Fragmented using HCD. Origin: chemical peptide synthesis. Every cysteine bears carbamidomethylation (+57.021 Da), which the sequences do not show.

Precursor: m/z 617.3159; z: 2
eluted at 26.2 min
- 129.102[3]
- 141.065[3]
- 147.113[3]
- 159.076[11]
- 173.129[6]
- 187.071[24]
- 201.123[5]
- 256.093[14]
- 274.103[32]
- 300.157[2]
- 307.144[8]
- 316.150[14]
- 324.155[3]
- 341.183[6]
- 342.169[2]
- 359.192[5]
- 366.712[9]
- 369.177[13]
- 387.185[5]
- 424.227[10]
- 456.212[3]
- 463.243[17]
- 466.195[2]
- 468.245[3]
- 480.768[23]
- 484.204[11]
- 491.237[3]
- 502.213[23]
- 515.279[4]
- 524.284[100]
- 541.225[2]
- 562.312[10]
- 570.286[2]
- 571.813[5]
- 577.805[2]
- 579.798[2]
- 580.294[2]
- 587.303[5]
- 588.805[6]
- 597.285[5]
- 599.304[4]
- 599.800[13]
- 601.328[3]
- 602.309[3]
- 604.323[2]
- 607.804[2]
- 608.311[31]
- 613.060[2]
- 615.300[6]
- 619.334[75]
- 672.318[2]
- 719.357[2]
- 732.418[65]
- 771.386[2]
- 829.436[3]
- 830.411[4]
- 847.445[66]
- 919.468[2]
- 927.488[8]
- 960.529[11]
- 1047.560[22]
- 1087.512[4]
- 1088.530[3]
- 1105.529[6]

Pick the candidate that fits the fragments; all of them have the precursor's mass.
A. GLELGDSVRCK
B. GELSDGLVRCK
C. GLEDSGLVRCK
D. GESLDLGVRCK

The answer is GESLDLGVRCK, option D. Counting the matched b and y ions gives 10 for A, 19 for B, 13 for C and 23 for D.

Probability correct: 99%
Peak assignments: 129.102 = y1-18; 147.113 = y1; 159.076 = a2; 173.129 = internal SL-28; 187.071 = b2; 201.123 = internal SL; 256.093 = b3-18; 274.103 = b3; 307.144 = y2; 316.150 = internal SLD; 359.192 = a4; 366.712 = y6^2; 369.177 = b4-18; 387.185 = b4; 424.227 = y7^2; 463.243 = y3; 480.768 = y8^2; 484.204 = b5-18; 502.213 = b5; 515.279 = y9-18^2; 524.284 = y9^2; 562.312 = y4; 579.798 = y10-18^2; 580.294 = y10-17^2; 587.303 = a6; 588.805 = y10^2; 597.285 = b6-18; 602.309 = y5-17; 608.311 = prec-18^2; 615.300 = b6; 619.334 = y5; 672.318 = b7; 732.418 = y6; 771.386 = b8; 829.436 = y7-18; 830.411 = y7-17; 847.445 = y7; 927.488 = b9; 960.529 = y8; 1047.560 = y9; 1087.512 = b10